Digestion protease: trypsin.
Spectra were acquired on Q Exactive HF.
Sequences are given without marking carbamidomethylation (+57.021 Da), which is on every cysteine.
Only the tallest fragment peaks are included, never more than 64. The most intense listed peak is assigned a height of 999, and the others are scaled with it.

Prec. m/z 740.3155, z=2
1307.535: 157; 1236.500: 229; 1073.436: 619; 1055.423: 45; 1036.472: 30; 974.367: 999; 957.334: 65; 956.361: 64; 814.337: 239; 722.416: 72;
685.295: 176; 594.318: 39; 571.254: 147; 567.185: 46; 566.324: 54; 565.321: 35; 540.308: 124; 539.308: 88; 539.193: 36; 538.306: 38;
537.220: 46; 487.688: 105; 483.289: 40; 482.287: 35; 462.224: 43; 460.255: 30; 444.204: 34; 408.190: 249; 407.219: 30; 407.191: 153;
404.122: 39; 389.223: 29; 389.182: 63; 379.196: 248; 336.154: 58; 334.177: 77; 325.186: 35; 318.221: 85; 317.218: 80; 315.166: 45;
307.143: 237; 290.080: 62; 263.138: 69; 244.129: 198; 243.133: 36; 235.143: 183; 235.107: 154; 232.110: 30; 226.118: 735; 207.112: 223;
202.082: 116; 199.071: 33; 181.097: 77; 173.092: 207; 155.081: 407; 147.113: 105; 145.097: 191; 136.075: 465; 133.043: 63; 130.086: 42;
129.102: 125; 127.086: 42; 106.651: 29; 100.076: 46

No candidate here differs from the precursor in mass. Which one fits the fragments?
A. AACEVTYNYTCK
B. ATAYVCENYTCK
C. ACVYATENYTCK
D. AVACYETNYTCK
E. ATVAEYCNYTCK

ATAYVCENYTCK, candidate B.

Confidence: confident, 99%
Ion assignments: 974.37 is y_7; 226.12 is b_3-H2O; 1073.44 is y_8; 136.08 is immonium Y; 155.08 is b_2-H2O; 408.19 is y_3; 379.20 is a_4; 814.34 is y_6; 307.14 is y_2; 1236.50 is y_9; 207.11 is int(AY-CO); 173.09 is b_2; 244.13 is b_3; 145.10 is a_2; 235.14 is int(YV-CO); 685.30 is y_5; 1307.54 is y_10; 235.11 is int(AY); 407.19 is b_4; 571.25 is y_4; 129.10 is y_1-H2O; 487.69 is y_7^2; 147.11 is y_1; 334.18 is int(AYV); 263.14 is int(YV); 957.33 is y_7-NH3; 956.36 is y_7-H2O; 389.18 is b_4-H2O; 133.04 is immonium C(cam); 290.08 is int(CE); 336.15 is int(TAY); 567.19 is int(CENY); 537.22 is y_8^2; 130.09 is y_1-NH3; 404.12 is int(CEN); 539.19 is int(NYTC)